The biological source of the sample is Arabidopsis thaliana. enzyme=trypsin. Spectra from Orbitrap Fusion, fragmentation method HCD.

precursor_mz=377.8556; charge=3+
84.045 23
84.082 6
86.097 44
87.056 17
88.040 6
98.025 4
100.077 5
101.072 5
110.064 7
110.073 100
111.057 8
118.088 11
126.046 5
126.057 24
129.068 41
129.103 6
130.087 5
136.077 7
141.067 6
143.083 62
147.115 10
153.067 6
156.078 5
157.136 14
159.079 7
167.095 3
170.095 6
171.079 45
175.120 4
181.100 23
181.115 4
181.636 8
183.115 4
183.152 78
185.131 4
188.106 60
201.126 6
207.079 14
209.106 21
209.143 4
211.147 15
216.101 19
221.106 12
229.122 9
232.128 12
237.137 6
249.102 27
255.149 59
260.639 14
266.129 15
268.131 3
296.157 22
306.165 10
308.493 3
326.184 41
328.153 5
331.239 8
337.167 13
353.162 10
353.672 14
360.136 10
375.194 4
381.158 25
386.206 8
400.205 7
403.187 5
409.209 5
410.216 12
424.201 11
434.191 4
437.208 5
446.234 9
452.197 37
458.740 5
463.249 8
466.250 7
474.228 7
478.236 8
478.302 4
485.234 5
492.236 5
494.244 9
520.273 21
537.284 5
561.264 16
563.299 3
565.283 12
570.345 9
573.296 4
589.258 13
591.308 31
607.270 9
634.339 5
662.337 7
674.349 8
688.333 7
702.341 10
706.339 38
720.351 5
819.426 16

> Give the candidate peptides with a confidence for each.
  NTPLDAGHAHV (prob. 0.99)

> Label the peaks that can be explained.
m/z 110.073: imm. H
m/z 188.106: a2
m/z 255.149: y2
m/z 86.097: imm. L/I
m/z 326.184: y3
m/z 706.339: y7
m/z 591.308: y6
m/z 381.158: int(DAGH)
m/z 296.157: y6 2+
m/z 520.273: y5
m/z 216.101: b2
m/z 87.056: a1
m/z 819.426: y8
m/z 266.129: int(AGH)
m/z 260.639: y5 2+
m/z 353.672: y7 2+
m/z 337.167: int(AGHA)
m/z 232.128: y4 2+
m/z 410.216: y8 2+
m/z 118.088: y1
m/z 306.165: y9 3+
m/z 463.249: y4
m/z 688.333: y7-H2O
m/z 88.040: imm. D
m/z 237.137: y2-H2O
m/z 403.187: int(GHAH)
m/z 100.077: y1-H2O
m/z 409.209: b4-NH3
m/z 458.740: y9 2+